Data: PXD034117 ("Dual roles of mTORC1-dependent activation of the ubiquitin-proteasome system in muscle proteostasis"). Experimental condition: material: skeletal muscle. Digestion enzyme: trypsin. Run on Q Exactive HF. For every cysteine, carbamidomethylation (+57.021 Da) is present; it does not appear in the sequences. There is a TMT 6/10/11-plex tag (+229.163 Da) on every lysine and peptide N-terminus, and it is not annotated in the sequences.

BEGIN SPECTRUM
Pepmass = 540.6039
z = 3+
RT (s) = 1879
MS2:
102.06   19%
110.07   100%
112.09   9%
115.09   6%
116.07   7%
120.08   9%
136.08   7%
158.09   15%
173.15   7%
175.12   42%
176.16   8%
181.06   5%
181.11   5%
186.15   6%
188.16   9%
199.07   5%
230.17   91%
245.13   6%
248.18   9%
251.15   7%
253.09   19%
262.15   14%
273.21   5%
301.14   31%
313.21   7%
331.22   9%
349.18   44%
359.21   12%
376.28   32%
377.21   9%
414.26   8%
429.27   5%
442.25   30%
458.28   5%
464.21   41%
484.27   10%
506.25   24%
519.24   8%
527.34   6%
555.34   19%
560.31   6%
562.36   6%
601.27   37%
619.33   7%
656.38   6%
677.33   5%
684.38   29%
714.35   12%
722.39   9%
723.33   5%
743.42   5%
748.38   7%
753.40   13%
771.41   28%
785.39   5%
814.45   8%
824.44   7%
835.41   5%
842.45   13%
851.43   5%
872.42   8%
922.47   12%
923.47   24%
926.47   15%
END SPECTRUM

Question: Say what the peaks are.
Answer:
- 102.06: imm E
- 110.07: imm H
- 112.09: imm R-NH3
- 158.09: y1-NH3
- 175.12: y1
- 230.17: tag ion
- 245.13: y2-NH3
- 251.15: LH internal
- 253.09: HD internal
- 262.15: y2
- 301.14: y5++
- 349.18: y3
- 377.21: b1
- 442.25: b2-CH4SO
- 464.21: y4
- 506.25: b2
- 555.34: b3-CH4SO
- 601.27: y5
- 619.33: b3
- 684.38: b4-CH4SO
- 714.35: y6
- 748.38: b4
- 771.41: b5-CH4SO
- 785.39: y7
- 835.41: b5
- 842.45: b6-CH4SO
- 872.42: y8

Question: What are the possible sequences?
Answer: M(+15.99)ELESALHDSSR, firm, 99%

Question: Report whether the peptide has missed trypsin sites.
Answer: It has none.

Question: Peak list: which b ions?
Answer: b1, b2, b3, b4 and b5.

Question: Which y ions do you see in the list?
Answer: y1, y2, y3, y4, y5, y6, y7 and y8.